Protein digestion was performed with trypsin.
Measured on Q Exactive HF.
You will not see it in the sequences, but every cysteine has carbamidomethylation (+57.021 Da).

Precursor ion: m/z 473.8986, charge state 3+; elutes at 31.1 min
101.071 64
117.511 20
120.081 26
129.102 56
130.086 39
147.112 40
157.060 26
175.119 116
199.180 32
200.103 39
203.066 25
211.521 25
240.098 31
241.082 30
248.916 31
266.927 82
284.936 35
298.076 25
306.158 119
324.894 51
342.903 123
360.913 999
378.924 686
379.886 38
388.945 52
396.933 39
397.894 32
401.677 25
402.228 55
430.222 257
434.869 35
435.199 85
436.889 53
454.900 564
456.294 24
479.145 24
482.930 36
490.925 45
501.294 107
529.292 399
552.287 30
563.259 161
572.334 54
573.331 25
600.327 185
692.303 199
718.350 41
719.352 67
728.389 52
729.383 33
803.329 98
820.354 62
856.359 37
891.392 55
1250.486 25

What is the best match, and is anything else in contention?
RAMAVAQEQEMR
Conf.: secure, 99%

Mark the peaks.
  529.292 b5
  430.222 b4
  692.303 y5
  600.327 b6
  563.259 y4
  306.158 y2
  175.119 y1
  501.294 a5
  803.329 y6-NH3
  435.199 y3
  101.071 Q immonium
  820.354 y6
  891.392 y7
  402.228 a4
  572.334 a6
  728.389 b7
  401.677 y6-H2O++

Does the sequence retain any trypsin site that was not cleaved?
Yes; the enzyme missed 1, after R1.

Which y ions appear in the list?
y1, y2, y3, y4, y5, y6 and y7.

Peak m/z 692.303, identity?
m/z 692.303 is assigned as y5, that is, the last 5 residues (EQEMR), charge 1+.

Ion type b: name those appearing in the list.
b4, b5, b6 and b7.